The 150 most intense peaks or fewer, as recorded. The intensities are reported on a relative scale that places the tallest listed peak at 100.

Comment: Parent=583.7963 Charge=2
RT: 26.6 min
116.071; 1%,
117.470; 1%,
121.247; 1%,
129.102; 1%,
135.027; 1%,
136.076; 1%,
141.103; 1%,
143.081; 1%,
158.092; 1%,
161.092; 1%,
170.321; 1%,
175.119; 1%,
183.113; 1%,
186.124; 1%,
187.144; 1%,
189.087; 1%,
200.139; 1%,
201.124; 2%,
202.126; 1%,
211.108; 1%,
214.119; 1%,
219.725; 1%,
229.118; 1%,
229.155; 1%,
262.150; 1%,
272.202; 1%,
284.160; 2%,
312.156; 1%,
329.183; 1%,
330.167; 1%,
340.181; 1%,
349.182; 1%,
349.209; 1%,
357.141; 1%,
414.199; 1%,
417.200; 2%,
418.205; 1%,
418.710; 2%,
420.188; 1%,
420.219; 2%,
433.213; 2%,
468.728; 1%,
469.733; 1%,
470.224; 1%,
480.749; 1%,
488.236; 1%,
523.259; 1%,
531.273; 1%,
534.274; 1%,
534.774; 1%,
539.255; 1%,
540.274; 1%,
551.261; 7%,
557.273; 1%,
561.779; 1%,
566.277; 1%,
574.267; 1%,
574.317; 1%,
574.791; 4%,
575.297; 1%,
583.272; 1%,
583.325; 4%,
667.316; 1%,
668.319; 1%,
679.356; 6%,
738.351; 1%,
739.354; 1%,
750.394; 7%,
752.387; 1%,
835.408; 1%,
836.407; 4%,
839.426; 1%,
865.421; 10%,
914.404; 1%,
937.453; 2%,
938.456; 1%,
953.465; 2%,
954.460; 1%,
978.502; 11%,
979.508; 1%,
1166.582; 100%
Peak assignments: 158.092 (y1-NH3) | 161.092 (a2) | 175.119 (y1) | 189.087 (b2) | 262.150 (y2) | 284.160 (b3-H2O) | 312.156 (int. TID-H2O) | 330.167 (int. TID) | 340.181 (y6^2) | 349.182 (y3) | 417.200 (b4) | 418.205 (b4 isotope) | 420.219 (y4) | 433.213 (y8^2) | 470.224 (b5-H2O) | 480.749 (y9-H2O^2) | 488.236 (b5) | 531.273 (y10-H2O^2) | 540.274 (y10^2) | 551.261 (y5) | 574.791 (precursor-H2O^2) | 575.297 (precursor-H2O^2 isotope) | 679.356 (y6) | 750.394 (y7) | 865.421 (y8) | 978.502 (y9) | 979.508 (y9 isotope) | 1166.582 (precursor)
Best match: STIDAKMASSR
Match confidence: 99%
Formula: C46H83N15O18S | Precursor mass error: +1.6 ppm | Bonds covered: 10 of 10 | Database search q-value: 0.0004

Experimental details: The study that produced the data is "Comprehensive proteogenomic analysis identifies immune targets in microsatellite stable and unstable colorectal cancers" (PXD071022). Source species: Homo sapiens. Sample details: material: primary tumor tissue (colon); clinical group: colorectal adenocarcinoma; extract: HLA class I peptides (W6/32 immunoprecipitation). Data were acquired on peptides that had not been treated with a protease. The peptides were measured on Orbitrap Ascend.